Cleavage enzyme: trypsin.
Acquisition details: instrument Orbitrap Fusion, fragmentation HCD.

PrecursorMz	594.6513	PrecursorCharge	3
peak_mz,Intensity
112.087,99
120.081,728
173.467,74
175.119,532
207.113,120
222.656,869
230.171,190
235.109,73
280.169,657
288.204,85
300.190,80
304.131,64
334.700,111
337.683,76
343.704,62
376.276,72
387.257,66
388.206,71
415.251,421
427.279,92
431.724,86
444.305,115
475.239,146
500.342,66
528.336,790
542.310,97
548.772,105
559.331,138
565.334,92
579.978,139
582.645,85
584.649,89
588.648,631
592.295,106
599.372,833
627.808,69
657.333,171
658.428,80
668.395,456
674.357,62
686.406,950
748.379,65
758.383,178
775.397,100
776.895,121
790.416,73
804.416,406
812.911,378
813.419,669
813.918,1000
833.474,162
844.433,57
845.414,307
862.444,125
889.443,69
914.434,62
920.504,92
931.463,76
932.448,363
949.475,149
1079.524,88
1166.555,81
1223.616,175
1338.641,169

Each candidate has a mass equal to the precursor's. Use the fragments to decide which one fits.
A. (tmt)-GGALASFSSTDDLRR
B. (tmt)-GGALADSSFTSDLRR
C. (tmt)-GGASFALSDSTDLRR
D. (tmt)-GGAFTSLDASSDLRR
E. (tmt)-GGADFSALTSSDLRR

A = (tmt)-GGALASFSSTDDLRR.

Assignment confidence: 99%
Fragment ions: 175.119 is y1; 444.305 is y3; 222.656 is y3^2; 559.331 is y4; 280.169 is y4^2; 674.357 is y5; 337.683 is y5^2; 388.206 is y6^2; 862.444 is y7; 431.724 is y7^2; 949.475 is y8; 475.239 is y8^2; 548.772 is y9^2; 592.295 is y10^2; 627.808 is y11^2; 748.379 is y14^2; 415.251 is b3; 528.336 is b4; 599.372 is b5; 686.406 is b6; 833.474 is b7; 920.504 is b8; 1223.616 is b11; 1338.641 is b12; 804.416 is b14^2; 427.279 is y3-NH3; 542.310 is y4-NH3; 657.333 is y5-NH3; 758.383 is y6-NH3; 844.433 is y7-H2O; 845.414 is y7-NH3; 931.463 is y8-H2O; 932.448 is y8-NH3; 1166.555 is y10-NH3; 668.395 is b6-H2O; 387.257 is a3; 500.342 is a4; 588.648 is prec-H2O^3; 207.113 is internal SF-CO; 235.109 is internal SF; 112.087 is imm(R-NH3); 120.081 is imm(F); 230.171 is whole tag